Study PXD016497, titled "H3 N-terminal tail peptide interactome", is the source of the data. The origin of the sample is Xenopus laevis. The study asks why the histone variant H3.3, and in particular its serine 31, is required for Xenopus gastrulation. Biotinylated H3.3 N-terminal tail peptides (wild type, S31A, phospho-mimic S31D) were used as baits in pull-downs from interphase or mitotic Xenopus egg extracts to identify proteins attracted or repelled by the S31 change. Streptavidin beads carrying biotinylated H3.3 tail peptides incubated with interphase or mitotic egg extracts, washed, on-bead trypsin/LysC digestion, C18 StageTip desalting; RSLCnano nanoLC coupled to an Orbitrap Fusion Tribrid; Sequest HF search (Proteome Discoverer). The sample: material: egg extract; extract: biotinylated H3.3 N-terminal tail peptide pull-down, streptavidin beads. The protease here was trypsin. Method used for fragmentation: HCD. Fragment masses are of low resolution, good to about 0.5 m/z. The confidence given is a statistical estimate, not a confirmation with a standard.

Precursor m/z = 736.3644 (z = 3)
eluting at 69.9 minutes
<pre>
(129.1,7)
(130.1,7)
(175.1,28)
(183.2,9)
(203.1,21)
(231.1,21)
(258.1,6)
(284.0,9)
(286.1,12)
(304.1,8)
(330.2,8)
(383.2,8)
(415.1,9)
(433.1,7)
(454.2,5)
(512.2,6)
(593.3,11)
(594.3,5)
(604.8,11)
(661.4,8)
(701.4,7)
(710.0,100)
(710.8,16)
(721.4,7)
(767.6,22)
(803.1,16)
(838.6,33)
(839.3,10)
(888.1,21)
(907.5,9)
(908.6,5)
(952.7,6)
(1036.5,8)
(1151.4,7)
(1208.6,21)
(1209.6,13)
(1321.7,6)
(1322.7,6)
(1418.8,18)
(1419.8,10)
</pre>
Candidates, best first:
- MATEVAADPLGDEWKGYVVR (confidence 99%)
PTMs: none
Molecular formula: C98H151N25O31S
Share of listed intensity explained: 80%
Backbone bonds with an ion: 15 of 19
Protein's organism: Xenopus laevis
Measured neutral mass: 2206.071 Da
Annotation: y1 = 175.1, b2 = 203.1, b3-H2O = 286.1, b3 = 304.1, b4-H2O = 415.1, b4 = 433.1, y7++ = 454.2, y13+++ = 512.2, y5 = 593.3, y5 iso1 = 594.3, y10++ = 604.8, y11++ = 661.4, y12++ = 710.0, y6 = 721.4, y13++ = 767.6, y14++ = 803.1, y15++ = 838.6, y16++ = 888.1, y7 = 907.5, y7 iso1 = 908.6, y17++ = 952.7, y8 = 1036.5, y9 = 1151.4, y10 = 1208.6, y10 iso1 = 1209.6, y11 = 1321.7, y11 iso1 = 1322.7, y12 = 1418.8, y12 iso1 = 1419.8